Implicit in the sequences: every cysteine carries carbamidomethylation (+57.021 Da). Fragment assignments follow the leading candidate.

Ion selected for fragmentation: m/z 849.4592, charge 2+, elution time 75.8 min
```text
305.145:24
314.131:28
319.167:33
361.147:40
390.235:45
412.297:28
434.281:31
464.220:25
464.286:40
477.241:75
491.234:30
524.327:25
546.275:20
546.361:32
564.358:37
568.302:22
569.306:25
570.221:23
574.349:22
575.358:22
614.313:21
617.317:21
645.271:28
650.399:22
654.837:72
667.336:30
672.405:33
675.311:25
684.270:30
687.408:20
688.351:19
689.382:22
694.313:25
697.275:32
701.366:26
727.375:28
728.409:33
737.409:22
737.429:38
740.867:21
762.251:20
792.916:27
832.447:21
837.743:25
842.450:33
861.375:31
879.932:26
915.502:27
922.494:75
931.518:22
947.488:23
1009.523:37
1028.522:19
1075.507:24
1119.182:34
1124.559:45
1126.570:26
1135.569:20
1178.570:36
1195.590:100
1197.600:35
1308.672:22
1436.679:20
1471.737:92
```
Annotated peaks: 464.286 y4; 737.429 y7 +SSV; 922.494 y9 +GQ; 1009.523 y10 +S; 1124.559 y11 +D; 1195.590 y12 +A; 1308.672 y13 +L; 654.837 y13²⁺; 1471.737 y14 +Y; 792.916 y15²⁺ +L; 390.235 b3 +ILY; 574.349 b5 +LA; 689.382 b6 +D; 1135.569 b11; 1178.570 y12-NH3; 727.375 y14-H2O²⁺; 546.361 a5
Matches:
#1 ILYLADSGQSSVGLFK | 0.99
Observed mass: 1696.904 Da
Residues whose order the peaks leave open: G8-Q9, G13-K16

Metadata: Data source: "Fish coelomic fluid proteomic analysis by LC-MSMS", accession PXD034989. Digestion protease: trypsin. Measurements were performed with timsTOF Pro as the instrument.